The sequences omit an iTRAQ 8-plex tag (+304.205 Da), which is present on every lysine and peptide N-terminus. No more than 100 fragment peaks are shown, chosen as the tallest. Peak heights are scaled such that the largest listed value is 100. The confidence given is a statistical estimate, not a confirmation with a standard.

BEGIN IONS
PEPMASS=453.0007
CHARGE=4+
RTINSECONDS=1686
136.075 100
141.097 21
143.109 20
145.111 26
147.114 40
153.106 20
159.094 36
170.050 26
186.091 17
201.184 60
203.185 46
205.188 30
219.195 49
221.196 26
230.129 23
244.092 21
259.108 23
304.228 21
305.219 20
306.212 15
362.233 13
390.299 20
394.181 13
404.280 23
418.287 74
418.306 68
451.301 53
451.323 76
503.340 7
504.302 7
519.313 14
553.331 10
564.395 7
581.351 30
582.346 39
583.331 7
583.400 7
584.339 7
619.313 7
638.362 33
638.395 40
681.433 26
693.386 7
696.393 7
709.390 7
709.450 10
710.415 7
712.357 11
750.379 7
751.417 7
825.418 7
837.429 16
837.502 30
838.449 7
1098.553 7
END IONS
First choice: LYGAQFGGEMK
Confidence: confident
Other candidates: none
Modified residues: only the fixed ones; Elemental formula: C68[13C]14H129N19[15N]2O22S; Cleavages seen: 8 of 10; Protein match: Hydrogenase (TEU_06140, A0A097QU09); Species: Thermococcus eurythermalis
Peak identities: 136.075 -> imm. Y; 244.092 -> int. GGE; 390.299 -> a1; 418.306 -> b1; 451.323 -> y1; 581.351 -> b2; 582.346 -> y2; 638.395 -> b3; 693.386 -> y3-H2O; 751.417 -> y4-NH3; 825.418 -> y5; 837.502 -> b5; 1098.553 -> b8

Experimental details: Derived from Thermococcus eurythermalis. Conditions of this sample: strain: A501; material: cells; medium: Thermococcales rich medium; time: mid-exponential phase; mixed conditions: pH 4, pH 7 (control), pH 9; genome: CP008887-CP008888. Digestion was done with trypsin. Run on TripleTOF 5600.